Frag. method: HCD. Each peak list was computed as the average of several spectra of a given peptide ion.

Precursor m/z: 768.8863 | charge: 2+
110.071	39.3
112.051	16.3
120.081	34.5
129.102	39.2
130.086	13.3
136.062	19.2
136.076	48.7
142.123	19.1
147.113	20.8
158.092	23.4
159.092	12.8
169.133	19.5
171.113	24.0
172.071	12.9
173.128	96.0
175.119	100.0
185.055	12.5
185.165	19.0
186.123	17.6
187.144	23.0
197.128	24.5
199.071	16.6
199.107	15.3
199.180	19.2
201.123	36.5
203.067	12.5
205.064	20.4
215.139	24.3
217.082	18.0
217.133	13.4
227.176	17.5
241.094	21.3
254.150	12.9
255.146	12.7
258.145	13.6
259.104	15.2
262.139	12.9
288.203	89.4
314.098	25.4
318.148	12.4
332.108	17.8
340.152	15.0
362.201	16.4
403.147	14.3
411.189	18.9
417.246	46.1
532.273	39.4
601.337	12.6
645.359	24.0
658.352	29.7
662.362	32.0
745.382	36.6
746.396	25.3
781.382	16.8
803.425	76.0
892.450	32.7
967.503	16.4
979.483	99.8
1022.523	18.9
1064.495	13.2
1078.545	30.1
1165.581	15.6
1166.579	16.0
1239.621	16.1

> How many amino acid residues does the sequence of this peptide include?
15 residues.

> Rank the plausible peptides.
SLGNSVSFSGPSELR - 0.99

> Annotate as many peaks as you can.
175.119 (y1 +R), 288.203 (y2 +L), 417.246 (y3 +E), 658.352 (y6 +GPS), 745.382 (y7 +S), 892.450 (y8 +F), 979.483 (y9 +S), 1078.545 (y10 +V), 1165.581 (y11 +S), 201.123 (b2 +SL), 258.145 (b3 +G), 158.092 (y1-NH3), 173.128 (a2), 171.113 (internal-LG), 172.071 (internal-GN), 199.071 (internal-SE-H2O), 217.082 (internal-SE), 241.094 (internal-GNS-H2O), 259.104 (internal-GNS), 120.081 (Imm-F), 746.396 (y7 isotope), 1166.579 (y11 isotope)

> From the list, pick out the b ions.
b2 and b3.

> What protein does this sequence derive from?
Sensor histidine kinase GlrK (glrK, P52101), residues 216 to 230.

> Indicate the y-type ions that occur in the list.
y1, y2, y3, y6, y7, y8, y9, y10 and y11.